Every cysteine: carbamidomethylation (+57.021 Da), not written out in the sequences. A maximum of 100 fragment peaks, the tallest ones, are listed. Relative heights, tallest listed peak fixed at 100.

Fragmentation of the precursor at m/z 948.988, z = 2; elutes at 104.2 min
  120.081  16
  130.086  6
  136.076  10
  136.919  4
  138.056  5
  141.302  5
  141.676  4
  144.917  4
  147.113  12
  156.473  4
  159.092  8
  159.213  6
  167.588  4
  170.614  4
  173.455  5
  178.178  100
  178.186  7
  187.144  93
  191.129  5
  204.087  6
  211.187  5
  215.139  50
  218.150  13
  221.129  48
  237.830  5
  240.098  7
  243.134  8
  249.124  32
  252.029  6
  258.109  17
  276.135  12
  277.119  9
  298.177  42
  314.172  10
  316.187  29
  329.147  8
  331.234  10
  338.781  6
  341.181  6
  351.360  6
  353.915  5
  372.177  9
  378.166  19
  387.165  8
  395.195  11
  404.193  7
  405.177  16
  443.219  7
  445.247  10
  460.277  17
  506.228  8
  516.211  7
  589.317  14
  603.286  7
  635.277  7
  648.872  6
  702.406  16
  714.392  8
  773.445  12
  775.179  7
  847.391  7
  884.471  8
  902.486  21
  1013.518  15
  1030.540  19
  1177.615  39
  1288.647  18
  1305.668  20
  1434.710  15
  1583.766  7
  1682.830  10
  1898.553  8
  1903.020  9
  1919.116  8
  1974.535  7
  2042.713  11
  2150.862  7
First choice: TITFEQFQEALEELAK (confident, 99%)
Chemical formula: C86H133N19O29
Calculated monoisotopic mass: 1895.9517 Da
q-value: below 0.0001
Residues the ladder does not order: T1-I2
Explained peaks: imm. F (120.081) | y1-NH3 (130.086) | y1 (147.113) | a2 (187.144) | b2 (215.139) | y2 (218.150) | internal TF-CO (221.129) | internal EQ-H2O (240.098) | internal LE (243.134) | internal TF (249.124) | internal EQ (258.109) | internal QF (276.135) | internal FE (277.119) | b3-H2O (298.177) | internal EAL (314.172) | b3 (316.187) | internal QEA (329.147) | y3 (331.234) | internal LEE (372.177) | internal TFE (378.166) | internal FEQ-H2O (387.165) | internal QFQ (404.193) | internal FEQ (405.177) | b4-H2O (445.247) | y4 (460.277) | internal TFEQ (506.228) | y5 (589.317) | y6 (702.406) | y7 (773.445) | y8-H2O (884.471) | y8 (902.486) | y9-NH3 (1013.518) | y9 (1030.540) | y10 (1177.615) | y11-NH3 (1288.647) | y11 (1305.668) | y12 (1434.710) | y14 (1682.830)

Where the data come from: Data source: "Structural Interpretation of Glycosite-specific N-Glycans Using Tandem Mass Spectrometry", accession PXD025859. Sample conditions: organism: Mus musculus; material: brain; treatment: untreated; extract: MAX glycopeptide enrichment. Proteins were subjected to digestion with trypsin. Peptides were fragmented with HCD and the spectra were recorded on Orbitrap Fusion Lumos.